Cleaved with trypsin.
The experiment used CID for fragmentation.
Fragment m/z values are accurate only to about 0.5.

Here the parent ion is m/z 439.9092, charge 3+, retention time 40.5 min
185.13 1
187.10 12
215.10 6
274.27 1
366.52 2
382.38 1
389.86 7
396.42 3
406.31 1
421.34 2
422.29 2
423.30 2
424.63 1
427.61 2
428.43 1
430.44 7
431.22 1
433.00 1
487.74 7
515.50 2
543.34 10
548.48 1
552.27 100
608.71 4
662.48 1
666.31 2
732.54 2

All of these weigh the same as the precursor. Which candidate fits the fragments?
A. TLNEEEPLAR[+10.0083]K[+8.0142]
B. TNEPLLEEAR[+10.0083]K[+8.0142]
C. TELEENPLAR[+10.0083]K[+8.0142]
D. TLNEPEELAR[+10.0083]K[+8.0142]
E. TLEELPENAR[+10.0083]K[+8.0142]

TLEELPENAR[+10.0083]K[+8.0142], labeled E. Series b and y, matched ions: 5 for A, 4 for B, 3 for C, 5 for D and 7 for E.

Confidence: near certain
Peaks accounted for: 487.74 y8++, 552.27 y9++, 608.71 y10++, 215.10 b2+, 543.34 y9-H2O++, 187.10 a2+